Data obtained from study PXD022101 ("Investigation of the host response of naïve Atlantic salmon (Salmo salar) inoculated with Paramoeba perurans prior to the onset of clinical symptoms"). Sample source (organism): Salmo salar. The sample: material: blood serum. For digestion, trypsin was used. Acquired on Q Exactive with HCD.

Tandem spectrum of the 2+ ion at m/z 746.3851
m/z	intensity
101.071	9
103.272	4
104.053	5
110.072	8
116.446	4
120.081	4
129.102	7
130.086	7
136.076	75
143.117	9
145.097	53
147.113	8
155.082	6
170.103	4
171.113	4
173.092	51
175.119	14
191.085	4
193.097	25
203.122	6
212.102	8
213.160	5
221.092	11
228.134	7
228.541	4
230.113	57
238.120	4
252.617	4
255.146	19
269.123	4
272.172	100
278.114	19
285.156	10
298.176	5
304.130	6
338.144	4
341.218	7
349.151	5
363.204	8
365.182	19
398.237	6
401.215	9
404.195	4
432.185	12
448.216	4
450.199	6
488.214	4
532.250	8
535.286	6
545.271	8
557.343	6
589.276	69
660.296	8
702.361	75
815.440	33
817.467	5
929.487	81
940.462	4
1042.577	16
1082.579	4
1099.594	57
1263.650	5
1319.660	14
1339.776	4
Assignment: TAGYGINILGMEPR
Assignment confidence: 99%
Molecular formula: C65H106N18O20S
Calculated monoisotopic mass: 1490.7551 Da
Intensity explained: 83%
Cleavages seen: 12 of 13
Protein match: Complement component C9 (c9, A0A1S3LT49)
Residues whose order the peaks leave open: T1-A2
Marked peaks:
101.071	9	?
103.272	4	?
104.053	5	imm. M
110.072	8	?
116.446	4	?
120.081	4	?
129.102	7	?
130.086	7	?
136.076	75	imm. Y
143.117	9	int. GI-CO
145.097	53	a2
147.113	8	?
155.082	6	b2-H2O
170.103	4	?
171.113	4	int. GI
173.092	51	b2
175.119	14	y1
191.085	4	?
193.097	25	int. GY-CO
203.122	6	?
212.102	8	b3-H2O
213.160	5	?
221.092	11	int. GY
228.134	7	int. IN
228.541	4	?
230.113	57	b3
238.120	4	?
252.617	4	?
255.146	19	y2-NH3
269.123	4	?
272.172	100	y2
278.114	19	int. GYG
285.156	10	int. GIN
298.176	5	?
304.130	6	?
338.144	4	?
341.218	7	int. INI
349.151	5	int. AGYG
363.204	8	?
365.182	19	?
398.237	6	int. GINI
401.215	9	y3
404.195	4	?
432.185	12	b5-H2O
448.216	4	int. YGIN
450.199	6	b5
488.214	4	?
532.250	8	y4
535.286	6	?
545.271	8	b6-H2O
557.343	6	?
589.276	69	y5
660.296	8	b7-NH3
702.361	75	y6
815.440	33	y7
817.467	5	?
929.487	81	y8
940.462	4	?
1042.577	16	y9
1082.579	4	?
1099.594	57	y10
1263.650	5	?
1319.660	14	?
1339.776	4	?